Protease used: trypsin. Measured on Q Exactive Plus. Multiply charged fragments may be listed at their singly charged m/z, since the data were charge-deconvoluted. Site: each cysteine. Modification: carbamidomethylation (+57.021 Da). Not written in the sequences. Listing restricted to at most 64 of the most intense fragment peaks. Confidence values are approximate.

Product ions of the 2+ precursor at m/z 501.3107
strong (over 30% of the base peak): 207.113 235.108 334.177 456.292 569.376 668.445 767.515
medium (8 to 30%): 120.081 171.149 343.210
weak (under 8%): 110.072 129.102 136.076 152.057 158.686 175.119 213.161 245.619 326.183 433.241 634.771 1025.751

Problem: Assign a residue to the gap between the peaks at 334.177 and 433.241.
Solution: Between the peaks lies a gap of 99.064, matching valine (V), for which the residue mass is 99.068.

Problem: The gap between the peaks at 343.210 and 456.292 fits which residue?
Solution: The residue mass of leucine or isoleucine (L/I) is 113.084, which matches the gap of 113.082.

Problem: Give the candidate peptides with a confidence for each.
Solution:
#1 SFVVIIPAR (confidence 99%)

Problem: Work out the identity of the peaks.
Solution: Imm-F = 120.081, y1 = 175.119, a2 = 207.113, int(VI) = 213.161, b2 = 235.108, y3-NH3 = 326.183, b3 = 334.177, y3 = 343.210, b4 = 433.241, y4 = 456.292, y5 = 569.376, y6 = 668.445, y7 = 767.515

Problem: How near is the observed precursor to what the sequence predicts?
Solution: With a calculated m/z of 501.3108, the error comes to -0.1 ppm.

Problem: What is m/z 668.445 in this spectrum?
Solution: m/z 668.445 is assigned as y6, that is, the last 6 residues (VIIPAR), charge 1+.

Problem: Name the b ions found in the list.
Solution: b2, b3 and b4.